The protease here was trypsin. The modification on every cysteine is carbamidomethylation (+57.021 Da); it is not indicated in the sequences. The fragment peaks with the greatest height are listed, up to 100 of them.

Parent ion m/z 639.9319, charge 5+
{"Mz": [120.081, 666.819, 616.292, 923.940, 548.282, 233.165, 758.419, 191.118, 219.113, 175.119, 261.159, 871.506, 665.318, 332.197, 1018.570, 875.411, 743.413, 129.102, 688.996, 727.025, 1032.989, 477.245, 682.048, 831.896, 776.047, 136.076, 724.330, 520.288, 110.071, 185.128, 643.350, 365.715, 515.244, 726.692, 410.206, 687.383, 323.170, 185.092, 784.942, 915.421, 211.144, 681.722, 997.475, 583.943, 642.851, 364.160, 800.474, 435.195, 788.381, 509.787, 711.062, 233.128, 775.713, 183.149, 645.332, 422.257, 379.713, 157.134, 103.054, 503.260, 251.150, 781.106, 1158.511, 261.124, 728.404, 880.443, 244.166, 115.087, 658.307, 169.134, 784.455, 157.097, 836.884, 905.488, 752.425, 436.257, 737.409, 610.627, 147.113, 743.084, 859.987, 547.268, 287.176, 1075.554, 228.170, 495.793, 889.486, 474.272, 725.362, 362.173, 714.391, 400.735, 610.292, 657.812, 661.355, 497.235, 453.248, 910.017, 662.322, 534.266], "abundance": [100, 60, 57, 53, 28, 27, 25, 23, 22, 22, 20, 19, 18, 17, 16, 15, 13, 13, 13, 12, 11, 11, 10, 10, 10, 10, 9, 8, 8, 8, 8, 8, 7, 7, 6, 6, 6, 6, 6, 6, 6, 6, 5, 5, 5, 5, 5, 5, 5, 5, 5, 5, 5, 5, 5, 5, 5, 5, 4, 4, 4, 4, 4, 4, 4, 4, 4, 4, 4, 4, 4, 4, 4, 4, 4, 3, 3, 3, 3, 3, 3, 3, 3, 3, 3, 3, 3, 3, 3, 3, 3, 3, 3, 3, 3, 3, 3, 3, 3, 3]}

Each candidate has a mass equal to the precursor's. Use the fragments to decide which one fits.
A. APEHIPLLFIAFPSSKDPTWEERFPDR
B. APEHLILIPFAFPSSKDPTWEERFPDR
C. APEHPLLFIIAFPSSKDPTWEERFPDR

Answer: A
b and y ions with a match: 27 for A, 18 for B and 25 for C.

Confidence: 99%
Peak assignments:
| m/z | ion |
|---|---|
| 175.119 | y1 |
| 534.266 | y4 |
| 410.206 | y6 2+ |
| 666.819 | y10 2+ |
| 724.330 | y11 2+ |
| 788.381 | y12 2+ |
| 831.896 | y13 2+ |
| 875.411 | y14 2+ |
| 583.943 | y14 3+ |
| 923.940 | y15 2+ |
| 616.292 | y15 3+ |
| 997.475 | y16 2+ |
| 665.318 | y16 3+ |
| 1032.989 | y17 2+ |
| 688.996 | y17 3+ |
| 726.692 | y18 3+ |
| 775.713 | y19 3+ |
| 435.195 | b4 |
| 548.282 | b5 |
| 645.332 | b6 |
| 323.170 | b6 2+ |
| 758.419 | b7 |
| 379.713 | b7 2+ |
| 871.506 | b8 |
| 436.257 | b8 2+ |
| 1018.570 | b9 |
| 509.787 | b9 2+ |
| 657.812 | y10-H2O 2+ |
| 658.307 | y10-NH3 2+ |
| 915.421 | y15-NH3 2+ |
| 520.288 | a5 |
| 157.097 | PS-CO internal |
| 157.134 | IA-CO internal |
| 183.149 | IP-CO internal |
| 185.092 | PS internal |
| 185.128 | IA internal |
| 191.118 | AF-CO internal |
| 211.144 | IP internal |
| 219.113 | AF internal |
| 233.165 | LF-CO internal |
| 251.150 | HI internal |
| 261.159 | LF internal |
| 332.197 | FIA internal |
| 364.160 | PEH internal |
| 477.245 | PEHI internal |
| 515.244 | PSSKD internal |
| 687.383 | PEHIPL internal |
| 110.071 | imm(H) |
| 120.081 | imm(F) |
| 727.025 | y18 3+ isotope |
| 776.047 | y19 3+ isotope |